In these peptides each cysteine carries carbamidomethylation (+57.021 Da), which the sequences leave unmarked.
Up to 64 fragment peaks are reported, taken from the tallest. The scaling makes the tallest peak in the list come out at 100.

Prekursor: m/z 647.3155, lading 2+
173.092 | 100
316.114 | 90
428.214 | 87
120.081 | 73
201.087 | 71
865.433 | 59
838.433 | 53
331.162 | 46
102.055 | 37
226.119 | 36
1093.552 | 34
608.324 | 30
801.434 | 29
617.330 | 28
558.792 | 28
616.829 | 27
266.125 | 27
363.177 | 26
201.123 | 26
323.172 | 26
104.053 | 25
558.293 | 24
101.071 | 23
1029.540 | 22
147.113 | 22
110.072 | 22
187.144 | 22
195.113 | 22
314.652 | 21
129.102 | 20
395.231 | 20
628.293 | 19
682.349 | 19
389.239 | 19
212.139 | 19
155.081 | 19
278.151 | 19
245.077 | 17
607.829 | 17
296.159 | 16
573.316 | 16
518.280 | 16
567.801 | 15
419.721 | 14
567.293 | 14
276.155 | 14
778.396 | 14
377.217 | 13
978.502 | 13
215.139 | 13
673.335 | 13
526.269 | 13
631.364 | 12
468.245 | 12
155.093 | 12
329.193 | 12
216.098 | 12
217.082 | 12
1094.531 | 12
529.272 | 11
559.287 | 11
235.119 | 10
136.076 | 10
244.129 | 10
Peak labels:
* 147.113 = y1
* 276.155 = y2
* 389.239 = y3
* 518.280 = y4
* 631.364 = y5
* 778.396 = y6
* 865.433 = y7
* 1093.552 = y9
* 201.087 = b2
* 316.114 = b3
* 129.102 = y1-H2O
* 801.434 = y7-CH4SO
* 1029.540 = y9-CH4SO
* 173.092 = a2
* 102.055 = imm. E
* 104.053 = imm. M
Peptide call: AEDLSM(+15.99)LELEK
ID confidence: 99%
Lower-ranked matches: n/a
Modifications: oxidation on M6
Monoisotopic mass: 1292.6170 Da
Mass error: -0.4 ppm
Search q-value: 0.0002
Source protein: Electron transfer flavoprotein small subunit (etfB, B0MCQ5)
Organism: Anaerostipes caccae
Neutral mass: 1292.616 Da

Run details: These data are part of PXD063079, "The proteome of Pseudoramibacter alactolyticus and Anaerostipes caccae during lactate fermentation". The study's record names Anaerostipes caccae and Pseudoramibacter alactolyticus. Sample details: material: cells; time: mid-exponential phase. Enzymatic digestion was performed using trypsin. For these measurements the instrument was Q Exactive and fragmentation was done by HCD.